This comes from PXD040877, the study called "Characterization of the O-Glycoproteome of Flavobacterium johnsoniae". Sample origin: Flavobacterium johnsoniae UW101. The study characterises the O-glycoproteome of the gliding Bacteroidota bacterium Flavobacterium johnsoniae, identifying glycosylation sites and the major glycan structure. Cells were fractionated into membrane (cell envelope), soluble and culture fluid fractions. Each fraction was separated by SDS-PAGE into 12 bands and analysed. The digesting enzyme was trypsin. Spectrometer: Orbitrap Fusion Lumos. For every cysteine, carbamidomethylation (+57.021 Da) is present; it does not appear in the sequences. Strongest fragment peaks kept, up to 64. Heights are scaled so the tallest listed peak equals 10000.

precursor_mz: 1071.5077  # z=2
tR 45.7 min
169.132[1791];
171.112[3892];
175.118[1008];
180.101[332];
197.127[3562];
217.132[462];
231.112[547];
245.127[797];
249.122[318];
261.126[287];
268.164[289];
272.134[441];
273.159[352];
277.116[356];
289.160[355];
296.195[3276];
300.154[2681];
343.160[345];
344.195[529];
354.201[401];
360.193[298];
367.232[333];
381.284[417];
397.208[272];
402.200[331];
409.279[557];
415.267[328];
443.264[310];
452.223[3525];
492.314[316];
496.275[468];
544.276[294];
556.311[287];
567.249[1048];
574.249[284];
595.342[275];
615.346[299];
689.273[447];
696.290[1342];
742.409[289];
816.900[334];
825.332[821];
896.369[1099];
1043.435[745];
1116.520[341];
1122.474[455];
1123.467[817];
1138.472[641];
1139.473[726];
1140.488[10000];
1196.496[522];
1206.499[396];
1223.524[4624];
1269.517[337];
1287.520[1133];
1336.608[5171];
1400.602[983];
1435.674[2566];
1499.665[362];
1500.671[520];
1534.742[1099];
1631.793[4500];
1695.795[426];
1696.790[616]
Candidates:
1) GLEFPVVIM[+15.9949]PFAEEDYNR: 0.99
Modified residues: oxidation on M9
Formula: C98H144N22O30S
Matched intensity: 89%
Backbone bonds with an ion: 16 of 17
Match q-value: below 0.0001
Species: Flavobacterium johnsoniae
Annotated peaks: y1 175.118, y2 289.160, y3 452.223, y4 567.249, y5 696.290, y6 825.332, y7 896.369, y8 1043.435, y9 1140.488, y10 1287.520, y11 1400.602, y12 1499.665, y14 1695.795, b2 171.112, b3 300.154, b5 544.276, b7 742.409, y2-NH3 272.134, y9-H2O 1122.474, y9-NH3 1123.467, y10-CH4SO 1223.524, y10-H2O 1269.517, y11-CH4SO 1336.608, y12-CH4SO 1435.674, y13-CH4SO 1534.742, y14-CH4SO 1631.793, PV-CO internal 169.132, PV internal 197.127, FP-CO internal 217.132, FP internal 245.127, EF-CO internal 249.122, IM[+15.9949] internal 261.126, EF internal 277.116, PVV internal 296.195, FPV internal 344.195, VIM[+15.9949] internal 360.193, PVVI internal 409.279, FPVV internal 443.264, PVVIM[+15.9949] internal 556.311, PFAEE internal 574.249, PFAEED internal 689.273, y12 13C 1500.671, y14 13C 1696.790